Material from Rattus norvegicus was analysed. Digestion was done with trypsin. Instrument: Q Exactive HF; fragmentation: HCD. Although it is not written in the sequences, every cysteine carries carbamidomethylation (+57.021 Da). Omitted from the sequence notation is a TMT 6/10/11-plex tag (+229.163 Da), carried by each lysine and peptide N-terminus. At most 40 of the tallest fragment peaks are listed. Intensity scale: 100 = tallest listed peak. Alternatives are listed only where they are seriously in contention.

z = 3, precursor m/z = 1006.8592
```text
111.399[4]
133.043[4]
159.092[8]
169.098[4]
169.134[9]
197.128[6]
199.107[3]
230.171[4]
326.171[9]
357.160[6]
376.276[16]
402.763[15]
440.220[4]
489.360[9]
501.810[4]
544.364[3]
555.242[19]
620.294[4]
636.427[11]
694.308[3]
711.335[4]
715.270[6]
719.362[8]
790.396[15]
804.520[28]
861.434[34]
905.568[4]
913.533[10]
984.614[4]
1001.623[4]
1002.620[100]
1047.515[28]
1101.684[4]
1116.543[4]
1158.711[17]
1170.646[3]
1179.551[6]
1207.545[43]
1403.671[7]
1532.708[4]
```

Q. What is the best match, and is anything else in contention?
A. {"TCEVAAWCPVENDVGVPTPAFLK": "99%"}

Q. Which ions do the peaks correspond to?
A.
mz,ion
133.043,imm. C(cam)
159.092,imm. W
169.098,PA internal
169.134,PV-28 internal
197.128,PV internal
199.107,PT internal
230.171,cleaved tag
326.171,PVE internal
357.160,CPV internal
376.276,y1
402.763,y5^2
489.360,y2
501.810,y7^2
555.242,PVEND internal
620.294,b3
636.427,y3
719.362,b4
790.396,b5
804.520,y5
861.434,b6
905.568,y6
984.614,y7-18
1002.620,y7
1047.515,b7
1101.684,y8
1158.711,y9
1179.551,a8
1207.545,b8
1403.671,b10
1532.708,b11